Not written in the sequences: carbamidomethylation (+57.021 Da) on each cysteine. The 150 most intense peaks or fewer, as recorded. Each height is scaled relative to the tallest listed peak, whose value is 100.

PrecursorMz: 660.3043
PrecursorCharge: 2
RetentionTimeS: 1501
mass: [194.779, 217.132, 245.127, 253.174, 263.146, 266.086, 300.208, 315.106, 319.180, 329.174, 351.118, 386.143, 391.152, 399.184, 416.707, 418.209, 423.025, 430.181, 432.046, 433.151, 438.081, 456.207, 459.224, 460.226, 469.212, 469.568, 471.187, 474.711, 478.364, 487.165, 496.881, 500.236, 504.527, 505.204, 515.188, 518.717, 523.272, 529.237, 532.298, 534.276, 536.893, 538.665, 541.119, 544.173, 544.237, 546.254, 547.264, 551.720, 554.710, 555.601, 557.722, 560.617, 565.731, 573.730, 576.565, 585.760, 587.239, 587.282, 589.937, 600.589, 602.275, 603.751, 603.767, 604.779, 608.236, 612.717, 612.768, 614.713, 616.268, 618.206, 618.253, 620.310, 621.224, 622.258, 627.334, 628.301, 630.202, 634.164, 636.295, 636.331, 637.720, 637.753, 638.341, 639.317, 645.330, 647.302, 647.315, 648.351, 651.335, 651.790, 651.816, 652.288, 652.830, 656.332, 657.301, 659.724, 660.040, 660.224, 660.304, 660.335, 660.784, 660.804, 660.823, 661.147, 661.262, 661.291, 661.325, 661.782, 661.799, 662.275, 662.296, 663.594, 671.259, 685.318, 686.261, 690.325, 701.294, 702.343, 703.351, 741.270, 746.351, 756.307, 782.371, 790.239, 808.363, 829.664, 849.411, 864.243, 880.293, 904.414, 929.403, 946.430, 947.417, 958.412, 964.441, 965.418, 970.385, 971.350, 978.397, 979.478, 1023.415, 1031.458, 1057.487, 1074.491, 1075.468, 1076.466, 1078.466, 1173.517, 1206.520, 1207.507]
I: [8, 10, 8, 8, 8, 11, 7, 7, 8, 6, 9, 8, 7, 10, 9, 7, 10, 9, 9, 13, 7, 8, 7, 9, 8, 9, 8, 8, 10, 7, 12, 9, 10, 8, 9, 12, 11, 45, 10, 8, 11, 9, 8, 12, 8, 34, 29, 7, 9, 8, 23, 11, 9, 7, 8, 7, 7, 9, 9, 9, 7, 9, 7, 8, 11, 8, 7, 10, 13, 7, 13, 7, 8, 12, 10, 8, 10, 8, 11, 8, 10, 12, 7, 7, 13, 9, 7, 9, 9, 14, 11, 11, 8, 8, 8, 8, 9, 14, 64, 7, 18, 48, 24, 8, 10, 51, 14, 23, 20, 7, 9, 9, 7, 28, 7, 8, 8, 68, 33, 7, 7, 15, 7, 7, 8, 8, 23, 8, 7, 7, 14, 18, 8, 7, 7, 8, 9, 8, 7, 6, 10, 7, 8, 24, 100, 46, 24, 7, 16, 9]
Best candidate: LMEN(-17.03)FGVQENR
Posterior probability: 75%
Peak assignments:
* 217.132 = a2
* 245.127 = b2
* 416.707 = y7-NH3++
* 418.209 = y3
* 471.187 = b4
* 529.237 = y4-NH3
* 546.254 = y4
* 603.751 = y10++
* 618.253 = b5
* 628.301 = y5-NH3
* 645.330 = y5
* 651.790 = parent-NH3++
* 652.288 = parent-NH3++ isotope
* 660.304 = parent++
* 660.804 = parent++ isotope
* 685.318 = y6-NH3
* 702.343 = y6
* 703.351 = y6 isotope
* 849.411 = y7
* 929.403 = y8-NH3
* 946.430 = y8
* 1031.458 = b9
* 1075.468 = y9
* 1076.466 = y9 isotope
* 1206.520 = y10

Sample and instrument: Sample conditions: organism: Macaca fascicularis; material: sperm. Proteolysis: trypsin. Acquisition instrument: timsTOF Pro.